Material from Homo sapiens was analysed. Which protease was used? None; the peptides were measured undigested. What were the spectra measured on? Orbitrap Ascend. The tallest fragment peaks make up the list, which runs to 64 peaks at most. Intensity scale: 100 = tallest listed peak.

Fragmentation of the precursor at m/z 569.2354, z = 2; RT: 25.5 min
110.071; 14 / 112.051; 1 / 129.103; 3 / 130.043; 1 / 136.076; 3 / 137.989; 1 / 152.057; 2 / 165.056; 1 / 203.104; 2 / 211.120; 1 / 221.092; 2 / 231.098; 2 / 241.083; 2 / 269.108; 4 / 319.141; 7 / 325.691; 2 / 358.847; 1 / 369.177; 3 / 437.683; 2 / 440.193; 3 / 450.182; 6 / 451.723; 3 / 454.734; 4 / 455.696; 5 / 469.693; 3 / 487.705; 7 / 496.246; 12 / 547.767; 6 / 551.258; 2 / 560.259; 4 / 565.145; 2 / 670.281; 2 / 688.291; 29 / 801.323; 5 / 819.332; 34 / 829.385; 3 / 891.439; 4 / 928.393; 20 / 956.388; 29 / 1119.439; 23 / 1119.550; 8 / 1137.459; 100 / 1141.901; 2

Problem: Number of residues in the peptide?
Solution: Length: 9 residues.

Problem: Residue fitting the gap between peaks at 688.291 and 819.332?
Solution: The step is 131.041; methionine (M) has residue mass 131.040 and matches it.

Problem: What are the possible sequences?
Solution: EEARSDMHY (confidence 0.98)

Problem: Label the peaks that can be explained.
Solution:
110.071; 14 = Imm-H / 112.051; 1 = unassigned / 129.103; 3 = unassigned / 130.043; 1 = unassigned / 136.076; 3 = Imm-Y / 137.989; 1 = unassigned / 152.057; 2 = unassigned / 165.056; 1 = unassigned / 203.104; 2 = unassigned / 211.120; 1 = unassigned / 221.092; 2 = unassigned / 231.098; 2 = a2 / 241.083; 2 = b2-H2O / 269.108; 4 = unassigned / 319.141; 7 = y2 / 325.691; 2 = unassigned / 358.847; 1 = unassigned / 369.177; 3 = unassigned / 437.683; 2 = unassigned / 440.193; 3 = y7++ / 450.182; 6 = y3 / 451.723; 3 = unassigned / 454.734; 4 = unassigned / 455.696; 5 = unassigned / 469.693; 3 = b8-H2O++ / 487.705; 7 = unassigned / 496.246; 12 = unassigned / 547.767; 6 = unassigned / 551.258; 2 = unassigned / 560.259; 4 = unassigned / 565.145; 2 = unassigned / 670.281; 2 = b6-H2O / 688.291; 29 = b6 / 801.323; 5 = b7-H2O / 819.332; 34 = b7 / 829.385; 3 = unassigned / 891.439; 4 = unassigned / 928.393; 20 = a8 / 956.388; 29 = b8 / 1119.439; 23 = unassigned / 1119.550; 8 = unassigned / 1137.459; 100 = precursor / 1141.901; 2 = unassigned

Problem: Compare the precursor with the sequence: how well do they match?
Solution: Calculated m/z: 569.2351; error: +0.5 ppm.

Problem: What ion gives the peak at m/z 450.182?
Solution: The signal at m/z 450.182 corresponds to y3, namely the last 3 residues (MHY), charge 1+.

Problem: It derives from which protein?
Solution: B-cell lymphoma 6 protein (BCL6, P41182), residues 267 to 275.